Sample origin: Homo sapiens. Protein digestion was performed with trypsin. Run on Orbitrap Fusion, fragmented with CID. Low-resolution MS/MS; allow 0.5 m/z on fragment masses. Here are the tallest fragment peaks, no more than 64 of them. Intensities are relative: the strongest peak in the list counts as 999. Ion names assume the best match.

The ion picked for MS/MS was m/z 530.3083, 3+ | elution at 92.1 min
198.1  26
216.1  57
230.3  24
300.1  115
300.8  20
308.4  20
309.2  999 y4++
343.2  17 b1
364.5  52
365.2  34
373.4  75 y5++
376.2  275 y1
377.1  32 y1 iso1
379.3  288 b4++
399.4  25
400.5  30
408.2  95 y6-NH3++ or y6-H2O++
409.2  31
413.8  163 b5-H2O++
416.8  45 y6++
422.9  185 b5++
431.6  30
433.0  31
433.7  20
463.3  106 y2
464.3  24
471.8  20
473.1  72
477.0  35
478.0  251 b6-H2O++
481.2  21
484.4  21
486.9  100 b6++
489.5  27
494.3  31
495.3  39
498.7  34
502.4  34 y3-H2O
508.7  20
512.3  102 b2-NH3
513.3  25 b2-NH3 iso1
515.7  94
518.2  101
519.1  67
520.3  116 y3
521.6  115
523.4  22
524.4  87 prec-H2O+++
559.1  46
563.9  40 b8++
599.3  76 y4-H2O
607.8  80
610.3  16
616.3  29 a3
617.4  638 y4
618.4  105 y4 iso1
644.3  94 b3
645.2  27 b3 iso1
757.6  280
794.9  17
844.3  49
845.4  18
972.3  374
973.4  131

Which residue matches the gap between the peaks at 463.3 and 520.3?
The distance between the peaks is 57.0, which fits the residue mass of glycine (G), 57.0.

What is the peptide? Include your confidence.
[+229.1629]-IWDISQPGSK[+229.1629]
ID confidence: 99%

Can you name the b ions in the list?
b1, b3, b4, b5, b6 and b8.

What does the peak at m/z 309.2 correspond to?
The annotation at m/z 309.2 is y4++, which stands for the last 4 residues (PGSK), charge 2+.